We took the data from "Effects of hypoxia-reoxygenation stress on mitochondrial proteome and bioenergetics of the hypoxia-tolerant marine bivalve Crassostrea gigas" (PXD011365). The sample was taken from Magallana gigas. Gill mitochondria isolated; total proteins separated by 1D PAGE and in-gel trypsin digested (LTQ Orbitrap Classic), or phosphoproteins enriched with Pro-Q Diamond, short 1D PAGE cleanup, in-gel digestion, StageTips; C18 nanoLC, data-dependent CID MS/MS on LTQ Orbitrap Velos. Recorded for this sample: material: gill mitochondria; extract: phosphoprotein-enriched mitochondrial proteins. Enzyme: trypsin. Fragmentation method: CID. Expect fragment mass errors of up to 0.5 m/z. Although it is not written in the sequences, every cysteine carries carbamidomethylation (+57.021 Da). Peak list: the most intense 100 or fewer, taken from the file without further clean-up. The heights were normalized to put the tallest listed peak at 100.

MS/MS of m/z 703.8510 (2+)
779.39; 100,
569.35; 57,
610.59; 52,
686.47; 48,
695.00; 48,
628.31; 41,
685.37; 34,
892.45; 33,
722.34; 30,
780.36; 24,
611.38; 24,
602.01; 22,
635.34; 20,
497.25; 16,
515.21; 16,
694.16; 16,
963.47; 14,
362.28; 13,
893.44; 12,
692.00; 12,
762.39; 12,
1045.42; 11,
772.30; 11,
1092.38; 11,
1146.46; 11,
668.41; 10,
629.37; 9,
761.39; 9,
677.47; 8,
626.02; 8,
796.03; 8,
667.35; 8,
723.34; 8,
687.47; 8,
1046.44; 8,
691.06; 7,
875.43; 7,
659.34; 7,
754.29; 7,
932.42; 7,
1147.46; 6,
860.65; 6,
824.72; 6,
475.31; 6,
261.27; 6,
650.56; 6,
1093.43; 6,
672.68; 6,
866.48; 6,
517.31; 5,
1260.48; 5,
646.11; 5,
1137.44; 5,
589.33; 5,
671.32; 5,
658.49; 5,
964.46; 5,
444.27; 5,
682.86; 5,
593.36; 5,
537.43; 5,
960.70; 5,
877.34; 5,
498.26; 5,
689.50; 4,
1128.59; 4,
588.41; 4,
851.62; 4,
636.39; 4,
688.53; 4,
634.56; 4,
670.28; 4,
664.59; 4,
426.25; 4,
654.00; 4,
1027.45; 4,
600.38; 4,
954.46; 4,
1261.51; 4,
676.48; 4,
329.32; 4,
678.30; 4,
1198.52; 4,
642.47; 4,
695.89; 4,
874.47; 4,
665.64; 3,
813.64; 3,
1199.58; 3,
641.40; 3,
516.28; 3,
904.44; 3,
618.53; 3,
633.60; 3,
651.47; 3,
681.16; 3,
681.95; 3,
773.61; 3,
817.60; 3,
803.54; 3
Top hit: SVQEALGSCLTNK
Assignment confidence: 99%
PTMs: only the fixed ones
Share of listed intensity explained: 62%
Cleavages seen: 11 of 12
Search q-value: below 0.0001
Measured neutral mass: 1405.687 Da
Marked peaks: y2 261.27, y3 362.28, b4-H2O 426.25, b4 444.27, y4 475.31, b5-H2O 497.25, b5 515.21, b5 isotope 516.28, y11-H2O(2+) 602.01, y11(2+) 610.59, b6 628.31, b6 isotope 629.37, y5 635.34, y5 isotope 636.39, b7-H2O 667.35, b7 685.37, p-H2O(2+) 695.00, y6 722.34, y6 isotope 723.34, b8-H2O 754.29, y7-H2O 761.39, y7-NH3 762.39, b8 772.30, y7 779.39, y7 isotope 780.36, y8-H2O 874.47, y8-NH3 875.43, y8 892.45, y8 isotope 893.44, a9 904.44, b9 932.42, y9 963.47, y9 isotope 964.46, b10-H2O 1027.45, b10 1045.42, b10 isotope 1046.44, y10 1092.38, y10 isotope 1093.43, b11-H2O 1128.59, b11 1146.46, b11 isotope 1147.46, b12 1260.48, b12 isotope 1261.51